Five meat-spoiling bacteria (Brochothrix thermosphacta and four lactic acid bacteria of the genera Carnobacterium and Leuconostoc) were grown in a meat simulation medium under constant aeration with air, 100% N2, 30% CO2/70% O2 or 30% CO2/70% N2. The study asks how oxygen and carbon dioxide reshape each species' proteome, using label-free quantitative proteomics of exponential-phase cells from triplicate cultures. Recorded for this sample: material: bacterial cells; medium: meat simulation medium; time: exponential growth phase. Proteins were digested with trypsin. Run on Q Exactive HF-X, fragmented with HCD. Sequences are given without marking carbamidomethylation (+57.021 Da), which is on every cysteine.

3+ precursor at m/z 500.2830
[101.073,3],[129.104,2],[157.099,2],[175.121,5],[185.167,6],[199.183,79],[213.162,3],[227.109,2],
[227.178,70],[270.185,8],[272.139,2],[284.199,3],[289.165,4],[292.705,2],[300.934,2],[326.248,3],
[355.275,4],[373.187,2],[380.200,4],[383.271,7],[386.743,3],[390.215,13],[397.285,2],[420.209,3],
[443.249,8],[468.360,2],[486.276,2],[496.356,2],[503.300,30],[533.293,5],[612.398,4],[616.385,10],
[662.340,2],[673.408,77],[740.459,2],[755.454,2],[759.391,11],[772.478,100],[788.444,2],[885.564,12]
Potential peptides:
1. KLAWLQPELMNR | 0.90
Modifications: none
Molecular formula: C68H111N19O17S
Theoretical neutral mass: 1497.8126 Da
Matched intensity: 9%
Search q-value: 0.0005
Annotation: 101.073 -> imm(Q), 175.121 -> y1+, 272.139 -> y2-NH3+, 289.165 -> y2+, 380.200 -> y6++, 420.209 -> y3+, 533.293 -> y4+, 612.398 -> b5+, 662.340 -> y5+, 740.459 -> b6+, 759.391 -> y6+
Apparently also in the isolation window: ILVGILTNR, charge 2, m/z 499.83; its peaks: 227.178 -> b2+, 326.248 -> b3+, 383.271 -> b4+, 390.215 -> y3+, 496.356 -> b5+, 503.300 -> y4+, 616.385 -> y5+, 673.408 -> y6+, 772.478 -> y7+, 885.564 -> y8+